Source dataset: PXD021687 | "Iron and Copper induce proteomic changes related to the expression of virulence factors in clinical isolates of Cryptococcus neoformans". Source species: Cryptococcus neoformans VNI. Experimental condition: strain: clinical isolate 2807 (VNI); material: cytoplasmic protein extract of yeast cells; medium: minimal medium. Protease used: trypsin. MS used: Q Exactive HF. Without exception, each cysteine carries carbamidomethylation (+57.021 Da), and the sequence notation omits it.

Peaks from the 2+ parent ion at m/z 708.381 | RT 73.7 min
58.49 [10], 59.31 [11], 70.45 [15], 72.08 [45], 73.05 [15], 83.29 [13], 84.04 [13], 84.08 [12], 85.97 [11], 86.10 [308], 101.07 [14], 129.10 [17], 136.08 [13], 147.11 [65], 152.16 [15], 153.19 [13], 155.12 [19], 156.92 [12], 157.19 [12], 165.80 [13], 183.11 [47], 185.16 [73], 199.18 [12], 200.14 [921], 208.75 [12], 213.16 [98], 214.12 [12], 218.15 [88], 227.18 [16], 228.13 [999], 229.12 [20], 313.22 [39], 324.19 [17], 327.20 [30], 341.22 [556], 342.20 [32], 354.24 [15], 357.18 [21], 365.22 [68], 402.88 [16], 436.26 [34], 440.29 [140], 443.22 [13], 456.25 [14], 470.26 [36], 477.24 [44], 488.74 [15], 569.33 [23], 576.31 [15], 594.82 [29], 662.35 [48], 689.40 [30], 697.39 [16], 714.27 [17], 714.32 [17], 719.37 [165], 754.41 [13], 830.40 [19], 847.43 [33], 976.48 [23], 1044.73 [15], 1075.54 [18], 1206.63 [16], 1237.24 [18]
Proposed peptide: NIIVEQGPEAFAK (0.99)
Modifications: none
Monoisotopic mass: 1414.7456 Da
Share of listed intensity explained: 89%
Backbone bonds with an ion: 10 of 12
Source protein: Pyruvate carboxylase (CNAG_05907, J9VP17)
Organism: Cryptococcus neoformans
Order not fixed by the main ion series: N1-I2, P8-E9
Peaks accounted for: 228.13 -> b2; 200.14 -> a2; 341.22 -> b3; 86.10 -> imm L/I; 719.37 -> y7; 440.29 -> b4; 213.16 -> int(IV); 218.15 -> y2; 185.16 -> int(IV-CO); 365.22 -> y3; 147.11 -> y1; 662.35 -> y6; 72.08 -> imm V; 313.22 -> a3; 470.26 -> int(IVEQ); 436.26 -> y4; 847.43 -> y8; 342.20 -> int(IVE); 594.82 -> y11++; 976.48 -> y9; 569.33 -> b5; 357.18 -> int(VEQ); 229.12 -> int(VE); 1075.54 -> y10; 129.10 -> y1-H2O; 324.19 -> b3-NH3; 697.39 -> b6; 227.18 -> int(II); 488.74 -> y9++; 101.07 -> imm Q; 84.04 -> imm E-H2O; 754.41 -> b7; 199.18 -> int(II-CO); 84.08 -> imm K-NH3